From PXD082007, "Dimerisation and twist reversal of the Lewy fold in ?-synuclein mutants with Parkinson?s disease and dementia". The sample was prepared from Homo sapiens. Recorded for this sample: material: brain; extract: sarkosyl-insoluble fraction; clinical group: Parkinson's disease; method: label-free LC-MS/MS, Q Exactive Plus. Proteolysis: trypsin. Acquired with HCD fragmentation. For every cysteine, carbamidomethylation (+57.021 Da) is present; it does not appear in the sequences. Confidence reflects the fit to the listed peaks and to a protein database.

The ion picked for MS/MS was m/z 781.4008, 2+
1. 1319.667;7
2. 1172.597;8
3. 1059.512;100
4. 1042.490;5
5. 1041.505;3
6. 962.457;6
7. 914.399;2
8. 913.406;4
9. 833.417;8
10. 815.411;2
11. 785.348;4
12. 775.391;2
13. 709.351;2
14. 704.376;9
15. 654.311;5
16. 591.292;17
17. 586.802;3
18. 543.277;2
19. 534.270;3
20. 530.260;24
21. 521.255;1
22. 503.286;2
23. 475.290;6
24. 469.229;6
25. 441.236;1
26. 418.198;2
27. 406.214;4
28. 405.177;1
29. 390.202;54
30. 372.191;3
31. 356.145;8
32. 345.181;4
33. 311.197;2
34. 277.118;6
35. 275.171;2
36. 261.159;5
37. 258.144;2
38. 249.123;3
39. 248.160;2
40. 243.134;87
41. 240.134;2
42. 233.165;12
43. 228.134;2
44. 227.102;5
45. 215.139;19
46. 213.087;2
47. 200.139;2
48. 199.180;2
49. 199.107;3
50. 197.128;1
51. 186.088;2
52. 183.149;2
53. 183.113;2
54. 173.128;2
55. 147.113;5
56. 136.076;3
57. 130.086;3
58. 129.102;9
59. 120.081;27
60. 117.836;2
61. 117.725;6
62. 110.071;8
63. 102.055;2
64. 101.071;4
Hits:
#1 LEFLPEEIGQMQK - very high
Modifications: none; Calculated mass: 1560.7858 Da; Mass error: +0.8 ppm; Matched intensity: 88%; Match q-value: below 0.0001; Source protein: Leucine-rich repeat-containing protein 7 (LRRC7, Q96NW7); Residues: 357-369; Taxon: Homo sapiens
Interpreted peaks: Q immonium = 101.071, E immonium = 102.055, F immonium = 120.081, y1-H2O = 129.102, y1-NH3 = 130.086, y1 = 147.113, internal-GQ = 186.088, internal-PE-CO = 199.107, a2 = 215.139, internal-PE = 227.102, internal-FL-CO = 233.165, b2 = 243.134, internal-EF-CO = 249.123, y2-NH3 = 258.144, internal-FL = 261.159, y2 = 275.171, internal-EF = 277.118, internal-PEE = 356.145, b3-H2O = 372.191, b3 = 390.202, y3 = 406.214, internal-LPEE = 469.229, a4 = 475.290, b4 = 503.286, y9-H2O^2 = 521.255, y9^2 = 530.260, y4 = 534.270, y10^2 = 586.802, y5 = 591.292, internal-PEEIGQ = 654.311, y6 = 704.376, y7-H2O = 815.411, y7 = 833.417, y8 = 962.457, y9-H2O = 1041.505, y9-NH3 = 1042.490, y9 = 1059.512, y10 = 1172.597, y11 = 1319.667